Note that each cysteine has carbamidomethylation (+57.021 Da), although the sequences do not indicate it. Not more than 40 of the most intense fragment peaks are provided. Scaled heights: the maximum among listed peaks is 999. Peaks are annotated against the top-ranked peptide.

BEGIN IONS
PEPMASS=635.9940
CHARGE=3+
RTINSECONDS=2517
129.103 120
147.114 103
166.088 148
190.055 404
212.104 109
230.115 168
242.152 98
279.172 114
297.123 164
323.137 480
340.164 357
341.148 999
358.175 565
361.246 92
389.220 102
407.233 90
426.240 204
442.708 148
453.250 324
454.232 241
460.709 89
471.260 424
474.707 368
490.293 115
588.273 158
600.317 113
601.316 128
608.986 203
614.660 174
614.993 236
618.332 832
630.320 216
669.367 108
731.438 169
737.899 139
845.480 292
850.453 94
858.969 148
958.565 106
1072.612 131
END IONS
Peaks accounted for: 147.114 = y1, 361.246 = y3, 490.293 = y4, 731.438 = y6, 845.480 = y7, 958.565 = y8, 1072.612 = y9, 669.367 = y11^2+, 737.899 = y12^2+, 858.969 = y14^2+, 190.055 = b1, 474.707 = b7^2+, 588.273 = b9^2+, 129.103 = y1-18, 601.316 = y5-17, 850.453 = y14-17^2+, 614.660 = parent-64^3+, 630.320 = parent-17^3+, 614.993 = parent-64^3+ iso1
Interpretation: [Acetyl]-M[Oxidation]ELHHQNLNLQETLK (prob. 0.99)
Explained intensity: 36%; Protein match: Oxidized low-density lipoprotein receptor 1 (OLR1, P78380); Location: 121-135; Species: Homo sapiens

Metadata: The sample was taken from Homo sapiens. The spectra were recorded with HCD fragmentation.